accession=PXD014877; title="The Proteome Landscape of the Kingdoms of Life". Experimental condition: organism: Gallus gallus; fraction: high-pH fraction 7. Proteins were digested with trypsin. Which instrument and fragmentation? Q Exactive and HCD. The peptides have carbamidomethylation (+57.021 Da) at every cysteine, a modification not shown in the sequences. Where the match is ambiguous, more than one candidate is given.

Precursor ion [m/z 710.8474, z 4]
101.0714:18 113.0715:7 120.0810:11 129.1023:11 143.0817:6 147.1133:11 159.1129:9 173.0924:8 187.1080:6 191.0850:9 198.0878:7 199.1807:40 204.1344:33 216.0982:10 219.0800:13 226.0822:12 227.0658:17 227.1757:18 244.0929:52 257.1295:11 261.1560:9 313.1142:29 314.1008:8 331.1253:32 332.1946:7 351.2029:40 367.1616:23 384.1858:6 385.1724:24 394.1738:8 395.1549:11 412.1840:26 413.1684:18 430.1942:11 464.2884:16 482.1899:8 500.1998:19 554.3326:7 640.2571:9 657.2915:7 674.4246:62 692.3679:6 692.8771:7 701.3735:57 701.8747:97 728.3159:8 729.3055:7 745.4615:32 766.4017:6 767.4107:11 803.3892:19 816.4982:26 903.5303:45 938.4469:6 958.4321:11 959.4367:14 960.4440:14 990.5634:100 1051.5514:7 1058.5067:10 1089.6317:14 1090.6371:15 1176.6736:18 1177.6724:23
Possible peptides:
* LLSMVEEGNPHHFFVATQDQDLANK (0.60)
Measured neutral mass: 2839.360 Da
Labelled peaks:
y1	147.1133
y2	261.1560
y3	332.1946
y7	803.3892
b2	227.1757
y1-H2O	129.1023
a2	199.1807
Imm-Q	101.0714
Imm-F	120.0810